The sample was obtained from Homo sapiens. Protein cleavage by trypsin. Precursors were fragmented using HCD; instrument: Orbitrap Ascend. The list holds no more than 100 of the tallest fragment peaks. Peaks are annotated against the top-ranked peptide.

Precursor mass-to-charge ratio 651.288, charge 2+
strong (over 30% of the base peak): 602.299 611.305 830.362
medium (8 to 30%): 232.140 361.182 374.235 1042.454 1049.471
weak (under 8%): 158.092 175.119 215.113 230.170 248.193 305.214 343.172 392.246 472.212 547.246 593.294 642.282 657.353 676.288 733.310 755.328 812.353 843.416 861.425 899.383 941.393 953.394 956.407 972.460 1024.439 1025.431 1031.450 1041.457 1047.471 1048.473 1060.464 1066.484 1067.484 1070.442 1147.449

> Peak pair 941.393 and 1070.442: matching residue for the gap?
The residue mass of glutamate (E) is 129.043, which matches the gap of 129.049.

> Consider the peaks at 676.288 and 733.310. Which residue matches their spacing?
Here the gap is 57.022, a match for glycine (G) with its residue mass of 57.021.

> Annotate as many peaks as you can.
y1-NH3 158.09
y1 175.12
y2-NH3 215.11
y2 232.14
cleaved tag 305.21
y3-H2O 343.17
y3 361.18
b1 472.21
y5 547.25
p-H3PO4 2+ 602.30
p-H2O 2+ 642.28
b4-H3PO4 657.35
y6 676.29
y7 733.31
b4 755.33
y8-H2O 812.35
y8 830.36
b6-H3PO4 843.42
b6 941.39
b7-H3PO4 972.46
b7 1070.44

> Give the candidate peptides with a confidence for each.
(tmtpro)-S(ph)PGEADEGR (firm, 99%)

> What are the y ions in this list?
y1, y2, y3, y5, y6, y7 and y8.

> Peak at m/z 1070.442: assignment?
The signal at m/z 1070.442 corresponds to b7, namely the first 7 residues (SPGEADE), charge 1+.

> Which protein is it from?
Signal-induced proliferation-associated 1-like protein 3 (SIPA1L3, O60292), residues 317 to 325.

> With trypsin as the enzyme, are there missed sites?
There are none.